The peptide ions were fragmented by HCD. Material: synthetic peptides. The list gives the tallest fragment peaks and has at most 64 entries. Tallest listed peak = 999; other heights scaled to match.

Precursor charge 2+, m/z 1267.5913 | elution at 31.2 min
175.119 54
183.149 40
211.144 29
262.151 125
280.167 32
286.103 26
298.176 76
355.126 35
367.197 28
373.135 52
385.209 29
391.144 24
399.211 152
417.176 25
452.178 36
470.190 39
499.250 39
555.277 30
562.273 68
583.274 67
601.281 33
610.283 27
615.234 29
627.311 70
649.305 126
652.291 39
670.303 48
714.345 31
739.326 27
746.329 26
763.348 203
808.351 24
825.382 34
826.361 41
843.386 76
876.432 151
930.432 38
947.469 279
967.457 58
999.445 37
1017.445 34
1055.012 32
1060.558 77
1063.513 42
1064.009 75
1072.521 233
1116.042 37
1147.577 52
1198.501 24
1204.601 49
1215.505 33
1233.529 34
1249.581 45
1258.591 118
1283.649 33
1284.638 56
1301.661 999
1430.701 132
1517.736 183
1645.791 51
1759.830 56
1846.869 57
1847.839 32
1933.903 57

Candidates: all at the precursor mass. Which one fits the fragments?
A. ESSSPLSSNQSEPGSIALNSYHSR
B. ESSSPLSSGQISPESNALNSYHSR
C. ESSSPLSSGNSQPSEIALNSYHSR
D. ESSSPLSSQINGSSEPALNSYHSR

Final answer: A, ESSSPLSSNQSEPGSIALNSYHSR.

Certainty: secure, 99%
Peak assignments: 175.119 -> y1, 183.149 -> internal-PL-28, 211.144 -> internal-PL, 262.151 -> y2, 280.167 -> internal-SPL-18, 286.103 -> b3-18, 298.176 -> internal-SPL, 373.135 -> b4-18, 385.209 -> internal-SSPL, 391.144 -> b4, 399.211 -> y3, 470.190 -> b5-18, 499.250 -> internal-PLSSN, 562.273 -> y4, 583.274 -> b6-18, 601.281 -> b6, 627.311 -> internal-PLSSNQ, 649.305 -> y5, 670.303 -> b7-18, 746.329 -> y6-17, 763.348 -> y6, 876.432 -> y7, 947.469 -> y8, 967.457 -> y18(2+), 999.445 -> b10-18, 1017.445 -> b10, 1060.558 -> y9, 1063.513 -> y20-18(2+), 1064.009 -> y20-17(2+), 1072.521 -> y20(2+), 1116.042 -> y21(2+), 1147.577 -> y10, 1204.601 -> y11, 1215.505 -> b12-18, 1233.529 -> b12, 1258.591 -> prec-18(2+), 1283.649 -> y12-18, 1284.638 -> y12-17, 1301.661 -> y12, 1430.701 -> y13, 1517.736 -> y14, 1645.791 -> y15, 1759.830 -> y16, 1846.869 -> y17, 1933.903 -> y18